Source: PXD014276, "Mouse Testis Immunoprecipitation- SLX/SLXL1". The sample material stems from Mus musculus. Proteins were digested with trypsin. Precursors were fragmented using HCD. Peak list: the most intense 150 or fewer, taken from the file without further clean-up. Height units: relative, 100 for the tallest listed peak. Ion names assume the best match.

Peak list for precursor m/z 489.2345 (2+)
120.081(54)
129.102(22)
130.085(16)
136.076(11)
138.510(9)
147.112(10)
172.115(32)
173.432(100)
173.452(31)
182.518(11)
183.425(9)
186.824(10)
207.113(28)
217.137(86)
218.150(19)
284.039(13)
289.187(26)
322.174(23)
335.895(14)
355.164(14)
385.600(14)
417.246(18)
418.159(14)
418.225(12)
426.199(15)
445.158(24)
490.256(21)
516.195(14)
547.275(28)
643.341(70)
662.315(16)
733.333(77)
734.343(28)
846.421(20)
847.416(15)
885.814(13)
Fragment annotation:
129.102	y(1)-H2O
130.085	y(1)-NH3
147.112	y(1)
217.137	a(2)
218.150	y(2)
289.187	y(3)
418.225	y(4)
445.158	int ADEE
547.275	y(5)
733.333	y(7)
846.421	y(8)
Top candidate: MLADEEAAK
Confidence: 0.99
Other contenders: none
Calculated mass: 976.4535 Da
Bond coverage: 7 of 8
Protein: Dynein regulatory complex subunit 2 (Ccdc65, Q8VHI7)
Species: Mus musculus
Order taken from the database: A3-D4